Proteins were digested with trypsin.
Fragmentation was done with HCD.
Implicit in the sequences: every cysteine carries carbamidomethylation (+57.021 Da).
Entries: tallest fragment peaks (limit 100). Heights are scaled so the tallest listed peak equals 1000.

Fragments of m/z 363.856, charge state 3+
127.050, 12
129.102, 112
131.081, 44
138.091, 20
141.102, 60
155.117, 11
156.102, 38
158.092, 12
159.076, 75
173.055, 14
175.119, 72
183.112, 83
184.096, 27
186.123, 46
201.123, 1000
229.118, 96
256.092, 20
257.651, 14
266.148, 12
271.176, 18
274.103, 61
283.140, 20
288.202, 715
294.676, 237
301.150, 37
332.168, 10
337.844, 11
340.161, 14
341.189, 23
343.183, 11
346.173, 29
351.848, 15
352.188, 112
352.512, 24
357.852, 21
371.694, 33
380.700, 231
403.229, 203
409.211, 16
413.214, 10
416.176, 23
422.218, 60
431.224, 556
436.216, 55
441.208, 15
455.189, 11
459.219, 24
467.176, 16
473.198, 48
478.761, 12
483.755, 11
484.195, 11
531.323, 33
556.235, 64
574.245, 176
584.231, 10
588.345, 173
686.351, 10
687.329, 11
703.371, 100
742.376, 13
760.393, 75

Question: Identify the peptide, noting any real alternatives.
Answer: DLTGN[Deamidated]GKDLR [99%]

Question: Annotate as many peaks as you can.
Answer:
201.123,a2
288.202,y2
431.224,y8++
294.676,y5++
380.700,y7++
403.229,y3
588.345,y5
352.188,y6++
703.371,y6
229.118,b2
159.076,TG internal
760.393,y7
175.119,y1
274.103,TGN[Deamidated] internal
422.218,y8-H2O++
186.123,GK internal
131.081,TG-CO internal
301.150,N[Deamidated]GK internal
531.323,y4
371.694,y7-H2O++
416.176,N[Deamidated]GKD internal
357.852,precursor-H2O+++
256.092,TGN[Deamidated]-H2O internal
271.176,y2-NH3
173.055,GN[Deamidated] internal
257.651,y4-NH3++
742.376,y7-H2O
478.761,y9-H2O++
158.092,y1-NH3
687.329,b7
343.183,y6-H2O++
686.351,y6-NH3

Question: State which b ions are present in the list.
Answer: b2 and b7.

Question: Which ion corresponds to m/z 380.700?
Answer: At m/z 380.700: y7++, corresponding to the last 7 residues (GNGKDLR), charge 2+.

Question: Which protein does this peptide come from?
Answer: MHC class I polypeptide-related sequence A (MICA, Q29983), residues 88 to 97.

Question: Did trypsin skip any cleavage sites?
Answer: The peptide has 1, after K7.